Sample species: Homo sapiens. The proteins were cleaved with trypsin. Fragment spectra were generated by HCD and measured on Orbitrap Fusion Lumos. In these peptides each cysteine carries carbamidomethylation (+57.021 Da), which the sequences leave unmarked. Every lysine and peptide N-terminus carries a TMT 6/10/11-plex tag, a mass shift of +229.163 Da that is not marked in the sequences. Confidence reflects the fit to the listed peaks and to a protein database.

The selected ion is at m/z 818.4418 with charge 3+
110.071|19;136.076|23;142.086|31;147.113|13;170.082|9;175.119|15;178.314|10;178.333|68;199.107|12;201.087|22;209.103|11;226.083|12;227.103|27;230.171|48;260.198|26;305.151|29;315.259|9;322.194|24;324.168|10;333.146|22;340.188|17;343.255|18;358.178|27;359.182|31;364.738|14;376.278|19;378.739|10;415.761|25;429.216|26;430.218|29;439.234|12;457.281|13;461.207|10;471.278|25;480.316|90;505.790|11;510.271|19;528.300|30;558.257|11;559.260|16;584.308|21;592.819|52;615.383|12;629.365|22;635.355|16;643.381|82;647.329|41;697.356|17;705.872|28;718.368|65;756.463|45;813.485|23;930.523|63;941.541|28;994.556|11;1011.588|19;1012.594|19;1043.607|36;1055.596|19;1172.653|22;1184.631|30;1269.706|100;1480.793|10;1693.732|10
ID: IHYIGQNEPELLVAHAYTR
Confidence in the match: high
PTMs: only the fixed ones | Formula: C109[13C]4H174N29[15N]O31 | Precursor error: -1.2 ppm | Backbone bonds with an ion: 16 of 18 | Protein's organism: Homo sapiens | Measured neutral mass: 2452.304 Da
Ion assignments: 175.119 y1 +R, 439.234 y3 +YT, 510.271 y4 +A, 647.329 y5 +H, 324.168 y5^2, 718.368 y6 +A, 930.523 y8 +LV, 1043.607 y9 +L, 1172.653 y10 +E, 1269.706 y11 +P, 635.355 y11^2, 343.255 b1 +I, 480.316 b2 +H, 643.381 b3 +Y, 322.194 b3^2, 756.463 b4 +I, 378.739 b4^2, 813.485 b5 +G, 941.541 b6 +Q, 471.278 b6^2, 1055.596 b7 +N, 528.300 b7^2, 1184.631 b8 +E, 592.819 b8^2, 705.872 b10^2 +PE, 584.308 b8-17^2, 697.356 b10-17^2, 315.259 a1, 615.383 a3, 199.107 int. EP-28, 209.103 int. AH, 227.103 int. EP, 340.188 int. PEL, 110.071 H immonium, 136.076 Y immonium, 230.171 cleaved tag